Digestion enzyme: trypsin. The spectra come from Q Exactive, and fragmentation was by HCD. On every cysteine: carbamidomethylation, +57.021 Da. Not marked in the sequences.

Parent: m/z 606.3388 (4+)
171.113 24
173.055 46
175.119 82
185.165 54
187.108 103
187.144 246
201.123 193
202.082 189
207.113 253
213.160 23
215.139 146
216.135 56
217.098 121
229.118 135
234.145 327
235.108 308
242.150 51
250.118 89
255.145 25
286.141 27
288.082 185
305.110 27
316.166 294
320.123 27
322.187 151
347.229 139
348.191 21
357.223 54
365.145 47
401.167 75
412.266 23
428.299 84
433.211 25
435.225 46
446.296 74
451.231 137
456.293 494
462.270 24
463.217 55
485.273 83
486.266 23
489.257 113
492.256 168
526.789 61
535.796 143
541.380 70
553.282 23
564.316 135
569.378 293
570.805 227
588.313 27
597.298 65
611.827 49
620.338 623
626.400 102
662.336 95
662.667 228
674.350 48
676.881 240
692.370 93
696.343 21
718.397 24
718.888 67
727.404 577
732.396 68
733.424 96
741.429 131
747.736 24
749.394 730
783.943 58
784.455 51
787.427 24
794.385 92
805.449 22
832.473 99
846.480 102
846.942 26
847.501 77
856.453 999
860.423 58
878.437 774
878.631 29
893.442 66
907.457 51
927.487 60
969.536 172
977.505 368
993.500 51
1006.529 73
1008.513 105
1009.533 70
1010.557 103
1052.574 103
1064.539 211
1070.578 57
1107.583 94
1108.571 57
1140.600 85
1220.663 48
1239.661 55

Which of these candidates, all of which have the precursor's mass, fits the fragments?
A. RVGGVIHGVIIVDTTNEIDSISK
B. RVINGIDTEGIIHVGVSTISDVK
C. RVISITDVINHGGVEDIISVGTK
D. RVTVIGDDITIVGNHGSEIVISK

RVTVIGDDITIVGNHGSEIVISK, labeled D. b and y ions with a match: 2 for A, 1 for B, 4 for C and 22 for D.

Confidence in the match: 0.99
Labelled peaks:
234.145	y_2
347.229	y_3
446.296	y_4
832.473	y_8
1140.600	y_11
570.805	y_11++
1239.661	y_12
620.338	y_12++
676.881	y_13++
783.943	y_15++
927.487	y_18++
357.223	b_3
456.293	b_4
569.378	b_5
626.400	b_6
741.429	b_7
856.453	b_8
969.536	b_9
485.273	b_9++
1070.578	b_10
535.796	b_10++
727.404	b_14++
216.135	y_2-H2O
215.139	y_4-NH3++
611.827	y_12-NH3++
1052.574	b_10-H2O
526.789	b_10-H2O++
718.397	b_14-H2O++
718.888	b_14-NH3++
787.427	b_15-NH3++
428.299	a_4
541.380	a_5
171.113	int IG
173.055	int GD
185.165	int VI-CO
201.123	int VT
213.160	int VI
229.118	int DI
286.141	int IGD
288.082	int GDD
401.167	int IGDD